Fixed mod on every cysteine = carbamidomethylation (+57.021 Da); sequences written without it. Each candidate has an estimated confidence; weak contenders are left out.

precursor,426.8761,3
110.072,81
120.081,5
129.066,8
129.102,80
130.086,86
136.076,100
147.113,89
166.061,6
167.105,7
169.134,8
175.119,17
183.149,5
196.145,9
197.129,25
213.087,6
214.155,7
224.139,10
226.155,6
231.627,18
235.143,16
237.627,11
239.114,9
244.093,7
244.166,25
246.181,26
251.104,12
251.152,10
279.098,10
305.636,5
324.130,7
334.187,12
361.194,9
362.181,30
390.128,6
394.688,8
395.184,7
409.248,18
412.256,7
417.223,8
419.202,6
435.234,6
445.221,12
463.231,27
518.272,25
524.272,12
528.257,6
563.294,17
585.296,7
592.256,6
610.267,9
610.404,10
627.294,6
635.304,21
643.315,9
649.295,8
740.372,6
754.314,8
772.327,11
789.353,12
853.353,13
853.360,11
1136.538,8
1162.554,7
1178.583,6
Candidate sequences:
- QLHTM(+15.99)QDYVK (99%)
Monoisotopic mass: 1277.6074 Da
Mass error: -0.7 ppm
Bond coverage: 5 of 9
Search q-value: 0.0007
Observed mass: 1277.606 Da
Stretches of unproven order: Q1-M5
Assignments:
110.072,81 [imm H]
120.081,5 [?]
129.066,8 [?]
129.102,80 [y1-H2O]
130.086,86 [y1-NH3]
136.076,100 [imm Y]
147.113,89 [y1]
166.061,6 [?]
167.105,7 [?]
169.134,8 [?]
175.119,17 [?]
183.149,5 [?]
196.145,9 [?]
197.129,25 [?]
213.087,6 [?]
214.155,7 [a2]
224.139,10 [b2-H2O]
226.155,6 [?]
231.627,18 [b4-H2O^2]
235.143,16 [?]
237.627,11 [?]
239.114,9 [int(HT)]
244.093,7 [int(QD)]
244.166,25 [?]
246.181,26 [y2]
251.104,12 [int(DY-CO)]
251.152,10 [int(LH)]
279.098,10 [int(DY)]
305.636,5 [b5-NH3^2]
324.130,7 [?]
334.187,12 [?]
361.194,9 [?]
362.181,30 [b3-NH3]
390.128,6 [?]
394.688,8 [?]
395.184,7 [?]
409.248,18 [y3]
412.256,7 [?]
417.223,8 [?]
419.202,6 [?]
435.234,6 [?]
445.221,12 [?]
463.231,27 [b4-NH3]
518.272,25 [?]
524.272,12 [y4]
528.257,6 [?]
563.294,17 [b5-CH4SO]
585.296,7 [?]
592.256,6 [?]
610.267,9 [b5-NH3]
610.404,10 [?]
627.294,6 [b5]
635.304,21 [y5-NH3]
643.315,9 [?]
649.295,8 [?]
740.372,6 [?]
754.314,8 [?]
772.327,11 [?]
789.353,12 [?]
853.353,13 [b7-NH3]
853.360,11 [?]
1136.538,8 [?]
1162.554,7 [?]
1178.583,6 [?]

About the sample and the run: Species listed for the study: Spodoptera frugiperda and Trichoplusia ni. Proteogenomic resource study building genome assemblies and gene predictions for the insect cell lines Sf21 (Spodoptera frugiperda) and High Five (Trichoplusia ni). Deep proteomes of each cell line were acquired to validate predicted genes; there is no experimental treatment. Conditions of this sample: strain: Sf21; material: cells; extract: tryptic peptides, high pH reversed-phase prefractionated; method: MaxQuant Andromeda peak list, HCD FTMS. The digestion used trypsin. These are deconvoluted peaks, so an ion of higher charge, the precursor included, can appear at its 1+ m/z.